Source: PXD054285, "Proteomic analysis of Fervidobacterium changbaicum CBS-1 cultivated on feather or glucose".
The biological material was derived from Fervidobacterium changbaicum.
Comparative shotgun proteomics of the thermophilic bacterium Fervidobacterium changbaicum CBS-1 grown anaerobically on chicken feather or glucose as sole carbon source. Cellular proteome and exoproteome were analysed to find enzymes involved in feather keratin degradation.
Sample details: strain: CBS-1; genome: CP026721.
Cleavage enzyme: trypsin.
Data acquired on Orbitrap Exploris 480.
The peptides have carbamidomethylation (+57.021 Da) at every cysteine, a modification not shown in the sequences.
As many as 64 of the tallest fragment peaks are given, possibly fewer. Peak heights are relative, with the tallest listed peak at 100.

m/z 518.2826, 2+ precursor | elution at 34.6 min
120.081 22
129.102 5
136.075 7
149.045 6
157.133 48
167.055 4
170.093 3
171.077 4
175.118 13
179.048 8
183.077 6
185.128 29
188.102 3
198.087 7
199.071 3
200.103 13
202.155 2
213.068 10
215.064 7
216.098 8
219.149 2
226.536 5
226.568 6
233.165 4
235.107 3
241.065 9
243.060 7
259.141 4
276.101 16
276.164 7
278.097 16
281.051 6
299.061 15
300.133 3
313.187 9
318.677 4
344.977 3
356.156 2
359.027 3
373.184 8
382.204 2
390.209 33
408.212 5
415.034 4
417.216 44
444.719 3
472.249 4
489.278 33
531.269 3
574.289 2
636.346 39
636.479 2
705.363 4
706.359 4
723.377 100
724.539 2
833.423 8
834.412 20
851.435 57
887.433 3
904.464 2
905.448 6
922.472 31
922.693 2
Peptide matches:
1. LAQSFVNTR	high
Formula: C45H74N14O14 | Mass error: -0.2 ppm | Intensity explained: 75% | Bonds covered: 8 of 8 | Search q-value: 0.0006 | Protein: Diguanylate cyclase (CBS1_03215, A0ABX5QQU9) | Protein's organism: Fervidobacterium changbaicum
Peak assignments: 120.08 = imm(F), 157.13 = a2, 175.12 = y1, 185.13 = b2, 188.10 = int QS-CO, 198.09 = int QS-H2O, 200.10 = int AQ, 216.10 = int QS, 235.11 = int SF, 259.14 = y2-NH3, 276.16 = y2, 313.19 = b3, 318.68 = y5 2+, 373.18 = y3-NH3, 382.20 = b4-H2O, 390.21 = y3, 417.22 = y7-H2O 2+, 472.25 = y4-NH3, 489.28 = y4, 636.35 = y5, 705.36 = y6-H2O, 723.38 = y6, 833.42 = y7-H2O, 834.41 = y7-NH3, 851.44 = y7, 904.46 = y8-H2O, 905.45 = y8-NH3, 922.47 = y8